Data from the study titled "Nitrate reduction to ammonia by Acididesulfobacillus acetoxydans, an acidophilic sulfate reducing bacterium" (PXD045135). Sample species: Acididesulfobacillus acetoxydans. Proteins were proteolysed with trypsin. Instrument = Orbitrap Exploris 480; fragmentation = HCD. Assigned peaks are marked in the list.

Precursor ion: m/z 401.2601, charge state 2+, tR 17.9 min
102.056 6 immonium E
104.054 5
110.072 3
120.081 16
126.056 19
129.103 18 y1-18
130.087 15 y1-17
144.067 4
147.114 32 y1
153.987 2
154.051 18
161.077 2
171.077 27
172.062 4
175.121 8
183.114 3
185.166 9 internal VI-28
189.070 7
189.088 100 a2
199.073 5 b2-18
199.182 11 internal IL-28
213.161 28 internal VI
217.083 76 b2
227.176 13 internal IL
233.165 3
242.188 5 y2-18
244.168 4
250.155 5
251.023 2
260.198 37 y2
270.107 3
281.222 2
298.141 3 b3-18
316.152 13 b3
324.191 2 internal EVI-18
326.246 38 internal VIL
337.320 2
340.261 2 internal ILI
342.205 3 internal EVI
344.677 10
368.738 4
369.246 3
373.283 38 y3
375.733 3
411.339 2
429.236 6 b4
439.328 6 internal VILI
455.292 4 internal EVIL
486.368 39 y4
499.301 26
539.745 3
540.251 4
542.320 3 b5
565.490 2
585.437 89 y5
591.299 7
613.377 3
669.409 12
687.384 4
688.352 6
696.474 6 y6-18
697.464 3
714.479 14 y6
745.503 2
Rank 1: SEVILIK (99%)
Mods: none
Intensity explained: 72%
Bonds covered: 6 of 6
Source protein: Phosphocarrier protein HPr (DEACI_3464, A0A8S0VYH7)
Taxon: Acididesulfobacillus acetoxydans
Observed mass: 800.506 Da
Stretches of unproven order: none